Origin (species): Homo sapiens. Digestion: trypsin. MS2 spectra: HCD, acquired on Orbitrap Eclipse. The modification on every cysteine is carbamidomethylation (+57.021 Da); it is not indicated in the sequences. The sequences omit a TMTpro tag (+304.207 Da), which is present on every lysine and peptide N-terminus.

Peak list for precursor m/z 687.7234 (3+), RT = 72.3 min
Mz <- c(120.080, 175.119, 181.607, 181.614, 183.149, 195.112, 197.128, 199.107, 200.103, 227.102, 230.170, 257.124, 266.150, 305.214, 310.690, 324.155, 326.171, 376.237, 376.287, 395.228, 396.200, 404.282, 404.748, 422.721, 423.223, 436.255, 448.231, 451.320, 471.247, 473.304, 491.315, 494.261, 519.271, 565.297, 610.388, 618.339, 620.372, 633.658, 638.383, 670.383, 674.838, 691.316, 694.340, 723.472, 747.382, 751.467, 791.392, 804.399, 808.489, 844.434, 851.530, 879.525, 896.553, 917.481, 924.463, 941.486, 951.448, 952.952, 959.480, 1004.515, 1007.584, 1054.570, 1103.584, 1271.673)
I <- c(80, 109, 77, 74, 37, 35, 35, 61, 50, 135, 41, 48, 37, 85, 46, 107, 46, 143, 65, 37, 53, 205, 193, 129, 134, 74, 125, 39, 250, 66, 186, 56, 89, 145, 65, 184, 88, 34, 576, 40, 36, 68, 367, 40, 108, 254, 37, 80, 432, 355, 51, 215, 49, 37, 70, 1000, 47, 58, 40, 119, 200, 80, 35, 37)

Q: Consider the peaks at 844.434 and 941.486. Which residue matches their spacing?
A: The step is 97.052; proline (P) has residue mass 97.053 and matches it.

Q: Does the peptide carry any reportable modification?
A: No modifications to list.

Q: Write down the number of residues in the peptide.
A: Residues: 17.

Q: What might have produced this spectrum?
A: VSFLGAQLPPEVAAMAR
Conf.: 0.99

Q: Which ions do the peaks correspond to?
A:
120.08: F immonium
175.12: y1
195.11: internal PP
199.11: internal PE-28
200.10: internal AQ
227.10: internal PE
257.12: internal GAQ
305.21: tag ion
324.16: internal PPE
326.17: internal PEV
376.29: a1
404.28: b1
422.72: y8^2
423.22: internal PPEV
436.26: internal QLPP
448.23: y4
471.25: y9^2
473.30: b2-18
491.32: b2
494.26: internal PPEVA
519.27: y5
610.39: a3
618.34: y6
620.37: b3-18
638.38: b3
723.47: a4
747.38: y7
751.47: b4
808.49: b5
844.43: y8
851.53: a6
879.53: b6
924.46: y9-17
941.49: y9
1007.58: b7
1054.57: y10
Likely interfering peptide: MEEPPAVSLLQDWSR, 3+, precursor 688.03. Ions: b2 565.30, y5 691.32, b3 694.34, b4 791.39, y6 804.40, y7 917.48, b6 959.48, y8 1004.52, y9 1103.58, y11 1271.67